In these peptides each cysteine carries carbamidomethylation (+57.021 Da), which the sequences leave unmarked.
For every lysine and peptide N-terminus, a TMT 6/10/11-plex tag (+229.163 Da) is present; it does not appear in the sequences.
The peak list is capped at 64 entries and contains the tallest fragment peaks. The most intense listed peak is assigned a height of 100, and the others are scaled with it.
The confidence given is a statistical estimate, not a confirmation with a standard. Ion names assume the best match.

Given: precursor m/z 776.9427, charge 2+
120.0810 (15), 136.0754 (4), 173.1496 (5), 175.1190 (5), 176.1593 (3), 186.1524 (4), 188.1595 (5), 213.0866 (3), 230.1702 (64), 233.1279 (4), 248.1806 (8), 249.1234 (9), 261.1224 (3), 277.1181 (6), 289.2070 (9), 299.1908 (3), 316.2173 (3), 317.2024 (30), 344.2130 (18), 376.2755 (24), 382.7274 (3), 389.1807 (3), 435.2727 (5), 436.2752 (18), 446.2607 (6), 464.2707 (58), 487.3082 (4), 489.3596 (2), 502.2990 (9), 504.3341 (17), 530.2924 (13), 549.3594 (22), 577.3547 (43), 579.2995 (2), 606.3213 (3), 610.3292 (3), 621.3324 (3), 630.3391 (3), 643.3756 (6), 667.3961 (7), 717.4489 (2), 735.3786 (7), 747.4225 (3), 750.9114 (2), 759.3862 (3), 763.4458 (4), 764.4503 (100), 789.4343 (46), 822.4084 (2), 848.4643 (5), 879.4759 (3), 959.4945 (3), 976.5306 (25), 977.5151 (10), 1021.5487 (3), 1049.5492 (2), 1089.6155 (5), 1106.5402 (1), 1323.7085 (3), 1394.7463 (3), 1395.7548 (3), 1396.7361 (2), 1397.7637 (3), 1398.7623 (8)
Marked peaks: {"764.4503": "y4", "230.1702": "whole tag", "464.2707": "b2", "789.4343": "b5", "577.3547": "b3", "317.2024": "b1", "976.5306": "y6", "376.2755": "y1", "549.3594": "a3", "436.2752": "a2", "504.3341": "y2", "120.0810": "immonium F", "289.2070": "a1", "667.3961": "y3", "446.2607": "b2-H2O", "1089.6155": "y7", "487.3082": "y2-NH3", "136.0754": "immonium Y", "233.1279": "int. PY-CO", "213.0866": "int. PD", "389.1807": "int. PYQ", "879.4759": "y5", "261.1224": "int. PY", "382.7274": "y4^2+", "610.3292": "y8-NH3^2+", "1021.5487": "a7", "747.4225": "y4-NH3", "959.4945": "y6-NH3", "1049.5492": "b7"}
Shortlist:
1) SFLPDPYQK: high, 99%
Mods: only the fixed ones; Molecular formula: C68[13C]8H115N13[15N]2O19; Theoretical neutral mass: 1551.8703 Da; Backbone bonds with an ion: 8 of 8; Protein match: Prosaposin (PSAP, P07602); Observed mass: 1551.871 Da; Cleavage: one end was not made by the enzyme

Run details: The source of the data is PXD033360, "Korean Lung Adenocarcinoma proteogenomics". The origin of the sample is Homo sapiens. Recorded for this sample: material: lung tissue; clinical group: never-smoker lung adenocarcinoma without EGFR or ALK alteration; extract: tryptic peptides, high-pH reversed-phase fraction, global proteome; fraction: 15. Enzyme: trypsin. The instrument in this experiment was Q Exactive; ions were fragmented by HCD.